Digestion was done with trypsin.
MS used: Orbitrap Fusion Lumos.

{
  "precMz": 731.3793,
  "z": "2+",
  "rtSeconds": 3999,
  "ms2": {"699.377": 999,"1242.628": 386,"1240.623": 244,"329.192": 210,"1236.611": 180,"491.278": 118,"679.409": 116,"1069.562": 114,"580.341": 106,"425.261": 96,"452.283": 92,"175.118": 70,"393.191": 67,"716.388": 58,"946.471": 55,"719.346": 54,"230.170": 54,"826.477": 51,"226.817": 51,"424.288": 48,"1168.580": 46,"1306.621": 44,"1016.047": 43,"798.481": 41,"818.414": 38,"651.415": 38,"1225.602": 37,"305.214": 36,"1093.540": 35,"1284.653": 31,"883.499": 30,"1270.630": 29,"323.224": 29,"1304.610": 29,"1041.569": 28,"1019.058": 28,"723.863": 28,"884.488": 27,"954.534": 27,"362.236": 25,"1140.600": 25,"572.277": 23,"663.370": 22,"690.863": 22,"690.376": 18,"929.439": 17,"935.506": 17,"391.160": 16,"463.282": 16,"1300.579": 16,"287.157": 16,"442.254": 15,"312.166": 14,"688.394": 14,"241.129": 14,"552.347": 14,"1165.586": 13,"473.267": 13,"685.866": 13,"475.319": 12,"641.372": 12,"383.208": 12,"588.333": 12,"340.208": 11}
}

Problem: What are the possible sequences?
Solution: (tmtpro)-FQVFGADAM(ox)R
Probability: 0.99
Alternative assignments: none close

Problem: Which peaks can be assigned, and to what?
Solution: 175.118: y1 | 305.214: tag ion | 329.192: y3-CH4SO | 393.191: y3 | 424.288: a1 | 452.283: b1 | 552.347: a2 | 572.277: y6-CH4SO | 580.341: b2 | 651.415: a3 | 679.409: b3 | 699.377: prec-CH4SO(2+) | 719.346: y7-CH4SO | 798.481: a4 | 818.414: y8-CH4SO | 826.477: b4 | 883.499: b5 | 946.471: y9-CH4SO | 954.534: b6 | 1041.569: a7 | 1069.562: b7 | 1140.600: b8

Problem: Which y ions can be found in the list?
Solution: y1 and y3.

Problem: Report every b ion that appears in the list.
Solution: b1, b2, b3, b4, b5, b6, b7 and b8.